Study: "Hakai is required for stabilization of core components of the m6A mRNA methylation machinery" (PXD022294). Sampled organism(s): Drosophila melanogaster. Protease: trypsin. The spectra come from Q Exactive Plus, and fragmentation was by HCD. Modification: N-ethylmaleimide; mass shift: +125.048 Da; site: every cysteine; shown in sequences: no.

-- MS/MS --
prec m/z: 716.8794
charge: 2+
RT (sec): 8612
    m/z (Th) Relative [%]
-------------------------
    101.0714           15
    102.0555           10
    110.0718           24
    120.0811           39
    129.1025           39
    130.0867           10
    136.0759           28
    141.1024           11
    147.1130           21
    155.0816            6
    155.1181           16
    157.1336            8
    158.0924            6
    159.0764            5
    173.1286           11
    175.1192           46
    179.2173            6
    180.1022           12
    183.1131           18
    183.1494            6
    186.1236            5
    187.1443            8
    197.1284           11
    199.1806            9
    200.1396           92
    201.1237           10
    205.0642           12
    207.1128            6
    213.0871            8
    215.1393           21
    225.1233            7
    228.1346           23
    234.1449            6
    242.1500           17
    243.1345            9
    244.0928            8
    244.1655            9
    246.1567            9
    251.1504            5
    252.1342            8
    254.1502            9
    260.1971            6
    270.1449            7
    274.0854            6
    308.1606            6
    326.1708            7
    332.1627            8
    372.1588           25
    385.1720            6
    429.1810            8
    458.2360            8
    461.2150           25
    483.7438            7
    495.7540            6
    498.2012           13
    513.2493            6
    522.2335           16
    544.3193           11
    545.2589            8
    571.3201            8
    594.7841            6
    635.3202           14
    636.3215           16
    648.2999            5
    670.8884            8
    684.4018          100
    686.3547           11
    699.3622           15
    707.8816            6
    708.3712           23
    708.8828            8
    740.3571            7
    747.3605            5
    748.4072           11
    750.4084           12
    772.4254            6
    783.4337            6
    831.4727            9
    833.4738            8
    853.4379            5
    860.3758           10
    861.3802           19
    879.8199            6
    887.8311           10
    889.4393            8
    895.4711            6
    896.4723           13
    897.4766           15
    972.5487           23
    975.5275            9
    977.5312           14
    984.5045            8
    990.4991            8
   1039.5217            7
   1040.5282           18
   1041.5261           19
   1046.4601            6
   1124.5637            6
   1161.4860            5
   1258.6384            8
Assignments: nothing assigned
First choice: unassigned
Observed mass: 1431.744 Da